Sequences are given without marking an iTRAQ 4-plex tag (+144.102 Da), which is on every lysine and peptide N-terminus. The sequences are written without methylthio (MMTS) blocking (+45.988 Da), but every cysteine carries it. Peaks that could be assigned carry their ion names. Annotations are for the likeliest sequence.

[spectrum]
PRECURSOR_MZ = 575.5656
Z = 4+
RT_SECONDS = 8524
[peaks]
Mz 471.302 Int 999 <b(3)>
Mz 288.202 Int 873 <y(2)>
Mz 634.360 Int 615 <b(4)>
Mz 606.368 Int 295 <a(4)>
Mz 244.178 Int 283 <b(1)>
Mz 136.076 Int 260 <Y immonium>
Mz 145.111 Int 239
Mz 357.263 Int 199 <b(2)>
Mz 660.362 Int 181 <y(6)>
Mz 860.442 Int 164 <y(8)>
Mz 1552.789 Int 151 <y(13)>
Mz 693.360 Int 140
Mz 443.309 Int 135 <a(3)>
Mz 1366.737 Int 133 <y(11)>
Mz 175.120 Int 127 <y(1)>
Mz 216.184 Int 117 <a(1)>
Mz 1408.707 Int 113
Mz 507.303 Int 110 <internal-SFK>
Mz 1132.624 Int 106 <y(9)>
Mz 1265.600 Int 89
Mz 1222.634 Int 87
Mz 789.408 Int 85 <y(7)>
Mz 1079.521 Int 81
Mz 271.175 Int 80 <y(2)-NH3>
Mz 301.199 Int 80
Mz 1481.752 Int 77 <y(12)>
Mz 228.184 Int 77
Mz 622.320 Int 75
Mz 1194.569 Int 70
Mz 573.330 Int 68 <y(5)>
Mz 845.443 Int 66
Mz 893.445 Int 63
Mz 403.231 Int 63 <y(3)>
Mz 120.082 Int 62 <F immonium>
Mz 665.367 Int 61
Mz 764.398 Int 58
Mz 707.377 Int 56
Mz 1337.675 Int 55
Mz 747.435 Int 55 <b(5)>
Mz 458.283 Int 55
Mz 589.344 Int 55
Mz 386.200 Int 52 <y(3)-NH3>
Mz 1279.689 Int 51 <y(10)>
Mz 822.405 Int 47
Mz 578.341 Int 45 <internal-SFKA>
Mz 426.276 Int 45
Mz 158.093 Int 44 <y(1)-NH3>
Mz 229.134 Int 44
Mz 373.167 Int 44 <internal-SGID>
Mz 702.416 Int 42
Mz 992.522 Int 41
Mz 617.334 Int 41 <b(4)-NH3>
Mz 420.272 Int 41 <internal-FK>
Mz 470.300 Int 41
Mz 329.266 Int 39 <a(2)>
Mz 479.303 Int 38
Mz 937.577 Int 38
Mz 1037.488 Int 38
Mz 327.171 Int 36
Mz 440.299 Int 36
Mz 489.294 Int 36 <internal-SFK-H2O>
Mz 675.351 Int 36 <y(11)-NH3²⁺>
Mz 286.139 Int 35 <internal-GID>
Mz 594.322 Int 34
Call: VINYLADSFKAESGIDLR
Confidence: near certain
Other contenders: none close
Modifications: only the fixed ones; Precursor mass error: -5.7 ppm; Intensity explained: 74%; Backbone bonds with an ion: 16 of 17; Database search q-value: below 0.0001; Protein match: Chaperone protein DnaK (dnaK, B5ENA3); Residues: 236-253; Species: Acidithiobacillus ferrooxidans

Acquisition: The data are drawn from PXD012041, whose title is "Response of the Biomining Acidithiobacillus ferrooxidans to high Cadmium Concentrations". The sample material stems from Acidithiobacillus ferrooxidans ATCC 53993. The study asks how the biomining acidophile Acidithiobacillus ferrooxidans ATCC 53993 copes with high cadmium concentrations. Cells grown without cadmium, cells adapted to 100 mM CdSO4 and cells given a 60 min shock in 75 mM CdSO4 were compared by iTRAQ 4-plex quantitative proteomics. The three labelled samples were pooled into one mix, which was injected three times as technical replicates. Peptides were produced with trypsin as the protease. Spectra were acquired on TripleTOF 5600.